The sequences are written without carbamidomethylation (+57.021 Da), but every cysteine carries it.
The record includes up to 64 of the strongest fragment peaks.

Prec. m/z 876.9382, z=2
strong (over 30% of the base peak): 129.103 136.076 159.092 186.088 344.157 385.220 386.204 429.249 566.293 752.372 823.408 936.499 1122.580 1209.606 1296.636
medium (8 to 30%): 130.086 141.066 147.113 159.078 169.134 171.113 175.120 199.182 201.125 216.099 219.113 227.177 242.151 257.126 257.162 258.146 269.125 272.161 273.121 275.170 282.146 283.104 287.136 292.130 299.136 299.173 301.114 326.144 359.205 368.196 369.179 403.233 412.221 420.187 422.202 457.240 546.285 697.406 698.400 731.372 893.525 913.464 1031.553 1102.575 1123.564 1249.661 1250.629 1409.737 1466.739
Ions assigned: y1+ 147.113, y2+ 275.170, y3+ 403.233, y4+ 566.293, y5+ 752.372, y6+ 823.408, y7+ 936.499, y8+ 1122.580, y9+ 1209.606, y10+ 1296.636, y11+ 1409.737, y12+ 1466.739, b2+ 159.078, b3+ 287.136, b4+ 344.157, b5+ 457.240, y1-H2O+ 129.103, y1-NH3+ 130.086, y2-H2O+ 257.162, y2-NH3+ 258.146, y3-H2O+ 385.220, y3-NH3+ 386.204, b2-H2O+ 141.066, b3-H2O+ 269.125, b4-H2O+ 326.144, a5+ 429.249, GI internal 171.113, QG internal 186.088, IS internal 201.125, SQ internal 216.099, QQ internal 257.126, SQG internal 273.121, YQ internal 292.130, QGI internal 299.173, YQQ internal 420.187, immonium Y 136.076, immonium W 159.092
Possible sequences: {"ASQGISSWLAWYQQK": "secure, 99%"}
Modifications: none | Chemical formula: C81H117N21O23 | Mass error: -0.7 ppm | Bond coverage: 13 of 14 | Neutral mass: 1751.862 Da

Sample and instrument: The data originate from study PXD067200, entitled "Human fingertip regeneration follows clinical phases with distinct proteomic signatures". The analysed material came from Homo sapiens. Sample details: material: wound fluid; clinical group: fingertip amputation wound; treatment: silicone finger cap. The proteins had been digested by trypsin. Instrument | Q Exactive HF.